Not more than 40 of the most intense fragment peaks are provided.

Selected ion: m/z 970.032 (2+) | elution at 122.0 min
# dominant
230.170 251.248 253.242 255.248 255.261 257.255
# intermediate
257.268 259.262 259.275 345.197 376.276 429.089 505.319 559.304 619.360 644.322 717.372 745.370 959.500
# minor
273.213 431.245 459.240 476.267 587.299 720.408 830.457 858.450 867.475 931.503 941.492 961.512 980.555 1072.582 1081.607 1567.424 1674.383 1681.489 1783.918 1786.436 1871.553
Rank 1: (+229.16)-DNQGTLTLFTNEK(+229.16) (almost certain, 99%)
Modified residues: a TMT 6/10/11-plex tag on the N-terminus and a TMT 6/10/11-plex tag on K13
Monoisotopic mass: 1938.0464 Da
Intensity explained: 35%
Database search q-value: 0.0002
Taxon: Cyprinodon variegatus
Precursor neutral mass: 1938.049 Da
Order not shown by the fragments: none
What each peak is: 376.276 = y1 +K(+229.16), 505.319 = y2 +E, 619.360 = y3 +N, 720.408 = y4 +T, 867.475 = y5 +F, 980.555 = y6 +L, 1081.607 = y7 +T, 345.197 = b1 +(+229.16)-D, 459.240 = b2 +N, 587.299 = b3 +Q, 644.322 = b4 +G, 745.370 = b5 +T, 858.450 = b6 +L, 959.500 = b7 +T, 1072.582 = b8 +L, 941.492 = b7-H2O, 431.245 = a2, 559.304 = a3, 717.372 = a5, 830.457 = a6, 931.503 = a7, 961.512 = prec-NH3 2+, 230.170 = intact tag

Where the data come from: This one is from Cyprinodon variegatus. The sample: run type: fraction series; material: liver; sex: male; TMT mix: 5 ethinyl estradiol 100 ng/L pools and 5 solvent control (DMSO) pools; time: 7 days exposure. Proteolysis: trypsin. Instrument used: LTQ Orbitrap Elite.